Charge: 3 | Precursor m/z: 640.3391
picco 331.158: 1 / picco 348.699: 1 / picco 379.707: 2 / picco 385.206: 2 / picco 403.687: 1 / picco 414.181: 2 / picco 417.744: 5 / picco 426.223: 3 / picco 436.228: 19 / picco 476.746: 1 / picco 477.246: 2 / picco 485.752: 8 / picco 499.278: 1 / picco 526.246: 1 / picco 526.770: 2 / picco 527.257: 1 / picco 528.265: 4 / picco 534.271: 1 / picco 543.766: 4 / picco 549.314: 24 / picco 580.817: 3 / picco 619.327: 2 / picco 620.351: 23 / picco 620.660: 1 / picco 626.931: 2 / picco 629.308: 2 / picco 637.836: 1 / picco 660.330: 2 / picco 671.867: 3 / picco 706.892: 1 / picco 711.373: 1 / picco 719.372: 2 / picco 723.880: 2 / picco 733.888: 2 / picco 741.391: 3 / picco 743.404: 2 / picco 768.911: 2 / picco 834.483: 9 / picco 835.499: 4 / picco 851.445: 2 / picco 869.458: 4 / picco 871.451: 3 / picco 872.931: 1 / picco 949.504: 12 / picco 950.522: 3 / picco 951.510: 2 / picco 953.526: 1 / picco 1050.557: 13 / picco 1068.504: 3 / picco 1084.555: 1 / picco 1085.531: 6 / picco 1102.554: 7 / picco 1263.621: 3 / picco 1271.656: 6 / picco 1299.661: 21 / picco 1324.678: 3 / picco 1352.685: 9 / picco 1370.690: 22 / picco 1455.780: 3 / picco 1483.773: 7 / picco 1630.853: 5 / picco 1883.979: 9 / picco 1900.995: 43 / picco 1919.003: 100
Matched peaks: {"331.158": "internal TQT", "417.744": "y6++", "426.223": "b7-H2O++", "436.228": "y3", "476.746": "b8-H2O++", "477.246": "b8-NH3++", "485.752": "b8++", "527.257": "b4", "549.314": "y4", "620.351": "y5", "733.888": "b12-NH3++", "741.391": "b6", "834.483": "y6", "851.445": "b7-H2O", "869.458": "b7", "949.504": "y7", "1050.557": "y8", "1068.504": "b9-NH3", "1085.531": "b9", "1271.656": "a10", "1299.661": "b10", "1352.685": "b11-H2O", "1370.690": "b11", "1455.780": "a12", "1483.773": "b12", "1630.853": "b13", "1919.003": "precursor"}
Best match: IFHELTQTDK[+86.0368]ALFNR (90%)
Matched intensity: 71% | Bond coverage: 9 of 14 | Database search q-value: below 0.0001 | Protein: C-1-tetrahydrofolate synthase, cytoplasmic (Mthfd1, Q922D8) | Location: 464-478 | Protein's organism: Mus musculus | Precursor neutral mass: 1917.995 Da

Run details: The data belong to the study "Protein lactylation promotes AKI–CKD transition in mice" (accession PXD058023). The analysed material came from Mus musculus. Proteolysis: trypsin. Instrument | timsTOF Pro. The software merged each recognised isotope cluster into one peak at charge 1.